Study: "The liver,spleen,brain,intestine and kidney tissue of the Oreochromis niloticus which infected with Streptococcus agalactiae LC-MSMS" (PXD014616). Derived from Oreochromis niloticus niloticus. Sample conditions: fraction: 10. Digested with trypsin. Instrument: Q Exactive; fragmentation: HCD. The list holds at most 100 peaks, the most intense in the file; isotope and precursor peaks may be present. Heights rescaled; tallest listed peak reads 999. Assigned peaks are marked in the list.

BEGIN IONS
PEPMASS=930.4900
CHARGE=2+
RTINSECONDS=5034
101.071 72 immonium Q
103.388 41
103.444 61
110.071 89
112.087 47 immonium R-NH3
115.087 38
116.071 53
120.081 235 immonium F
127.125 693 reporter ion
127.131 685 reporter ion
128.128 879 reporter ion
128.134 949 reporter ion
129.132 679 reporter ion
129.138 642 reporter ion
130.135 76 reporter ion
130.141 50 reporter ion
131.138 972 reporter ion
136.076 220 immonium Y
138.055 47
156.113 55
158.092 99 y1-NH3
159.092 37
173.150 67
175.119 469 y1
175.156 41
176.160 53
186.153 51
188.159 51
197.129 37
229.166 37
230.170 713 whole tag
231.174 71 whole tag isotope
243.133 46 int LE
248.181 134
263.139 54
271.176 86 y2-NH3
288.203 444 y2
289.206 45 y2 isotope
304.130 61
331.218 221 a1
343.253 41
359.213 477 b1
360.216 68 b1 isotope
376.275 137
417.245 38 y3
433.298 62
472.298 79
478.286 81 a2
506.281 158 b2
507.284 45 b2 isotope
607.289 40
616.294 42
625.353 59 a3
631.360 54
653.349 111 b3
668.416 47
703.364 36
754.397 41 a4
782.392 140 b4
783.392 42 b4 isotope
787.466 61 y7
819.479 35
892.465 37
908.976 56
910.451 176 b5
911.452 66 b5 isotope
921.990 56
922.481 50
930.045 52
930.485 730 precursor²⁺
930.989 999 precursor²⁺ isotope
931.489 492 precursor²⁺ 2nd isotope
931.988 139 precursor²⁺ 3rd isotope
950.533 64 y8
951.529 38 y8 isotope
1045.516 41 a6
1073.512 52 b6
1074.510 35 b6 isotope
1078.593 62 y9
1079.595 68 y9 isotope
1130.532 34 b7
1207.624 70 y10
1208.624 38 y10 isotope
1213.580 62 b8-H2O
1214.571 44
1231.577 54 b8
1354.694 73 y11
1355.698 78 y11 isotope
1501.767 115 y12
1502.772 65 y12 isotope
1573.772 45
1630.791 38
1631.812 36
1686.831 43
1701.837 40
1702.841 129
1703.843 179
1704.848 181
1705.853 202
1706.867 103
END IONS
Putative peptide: [TMT6plex]-EFFEQYGTVLELR (prob. 99%)
Elemental formula: C84[13C]4H131N18[15N]O25 | Precursor mass error: -0.7 ppm | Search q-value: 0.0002 | Taxon: Oreochromis niloticus | Measured neutral mass: 1858.965 Da